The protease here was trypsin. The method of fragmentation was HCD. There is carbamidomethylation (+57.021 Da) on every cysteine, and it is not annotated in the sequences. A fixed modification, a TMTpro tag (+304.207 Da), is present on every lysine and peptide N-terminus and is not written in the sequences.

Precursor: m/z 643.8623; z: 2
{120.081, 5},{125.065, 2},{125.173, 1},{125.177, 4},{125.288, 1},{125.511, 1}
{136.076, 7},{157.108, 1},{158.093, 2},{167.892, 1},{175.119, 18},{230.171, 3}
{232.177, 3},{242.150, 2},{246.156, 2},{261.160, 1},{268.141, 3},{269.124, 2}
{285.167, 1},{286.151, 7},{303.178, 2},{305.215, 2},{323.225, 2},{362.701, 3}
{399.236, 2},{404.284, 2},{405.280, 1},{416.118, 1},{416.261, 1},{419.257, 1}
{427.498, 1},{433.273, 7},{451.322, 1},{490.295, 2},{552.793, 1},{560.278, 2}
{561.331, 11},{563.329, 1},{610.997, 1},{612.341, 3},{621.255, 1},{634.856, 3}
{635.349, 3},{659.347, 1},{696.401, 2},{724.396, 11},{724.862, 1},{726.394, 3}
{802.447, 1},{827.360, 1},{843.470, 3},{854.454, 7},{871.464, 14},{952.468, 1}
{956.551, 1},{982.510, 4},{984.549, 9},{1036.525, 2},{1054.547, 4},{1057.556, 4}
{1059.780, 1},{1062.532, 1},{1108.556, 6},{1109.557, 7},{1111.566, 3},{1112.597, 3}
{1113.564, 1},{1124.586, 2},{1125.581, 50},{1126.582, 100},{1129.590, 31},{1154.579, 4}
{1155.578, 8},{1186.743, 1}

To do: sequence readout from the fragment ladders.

The precursor ion (m/z 643.8623, charge 2+) has a neutral mass of 1285.710 Da.

y-ion series, C-terminus onward, starting at 19.018 (water plus a proton):
y1 175.119: +156.101 = R
y2 303.178: +128.059 = Q
y3 416.261: +113.083 = L/I
y4 563.329: +147.068 = F
y5 726.394: +163.065 = Y
y6 854.454: +128.060 = Q
How far from the last y ion to MH+? 432.26 = Q with the terminal +304.21

b fragments, read from the N-terminus, starting with one proton (1.007):
b1 433.273: +432.266 = Q with the terminal +304.21
b2 561.331: +128.058 = Q
b3 724.396: +163.065 = Y
b4 871.464: +147.068 = F
b5 984.549: +113.085 = L/I
b6 1112.597: +128.048 = Q
(MH+ - H2O) less the final b ion: 156.11 = R

We match the spectrum to QQYFIQR, calculated mass 1285.710 Da. Telling L from I takes more than these masses.

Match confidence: 99%
Labelled peaks:
y1: 175.119
y2: 303.178
y3: 416.261
y4: 563.329
y5: 726.394
y6: 854.454
b1: 433.273
b2: 561.331
b3: 724.396
b4: 871.464
b5: 984.549
b6: 1112.597
y1-18: 157.108
y1-17: 158.093
y2-18: 285.167
y2-17: 286.151
y3-17: 399.236
a1: 405.280
a3: 696.401
a4: 843.470
a5: 956.551
prec-18(2+): 634.856
prec-17(2+): 635.349
imm. F: 120.081
imm. Y: 136.076
whole tag: 305.215